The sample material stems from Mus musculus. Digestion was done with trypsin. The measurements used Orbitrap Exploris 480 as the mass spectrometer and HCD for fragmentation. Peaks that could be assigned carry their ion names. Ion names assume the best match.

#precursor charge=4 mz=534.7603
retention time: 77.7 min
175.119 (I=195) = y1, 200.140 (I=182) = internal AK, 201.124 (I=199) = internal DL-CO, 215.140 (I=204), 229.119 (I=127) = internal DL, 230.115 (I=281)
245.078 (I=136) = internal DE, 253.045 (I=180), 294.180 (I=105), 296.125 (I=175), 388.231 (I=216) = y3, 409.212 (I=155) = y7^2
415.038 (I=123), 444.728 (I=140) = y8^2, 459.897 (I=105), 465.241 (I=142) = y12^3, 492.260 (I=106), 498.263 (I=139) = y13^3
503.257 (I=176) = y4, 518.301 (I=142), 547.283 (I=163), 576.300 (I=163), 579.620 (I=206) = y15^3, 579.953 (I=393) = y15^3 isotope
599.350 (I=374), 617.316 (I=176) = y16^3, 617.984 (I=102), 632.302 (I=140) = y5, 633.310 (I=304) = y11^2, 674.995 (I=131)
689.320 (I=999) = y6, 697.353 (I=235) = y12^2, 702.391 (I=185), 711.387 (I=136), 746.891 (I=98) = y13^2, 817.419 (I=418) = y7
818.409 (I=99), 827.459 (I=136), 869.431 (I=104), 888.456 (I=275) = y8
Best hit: NGDLDEVKDYVAKGEDVNR - high
Modified residues: none
Calculated mass: 2135.0131 Da
Error: -0.5 ppm
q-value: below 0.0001
Protein: Myotrophin (Mtpn, P62774)
Position in protein: 12-30
Organism: Mus musculus
Precursor neutral mass: 2135.012 Da
Stretches of unproven order: N1-D3, D5-E6, D9-V11, V17-N18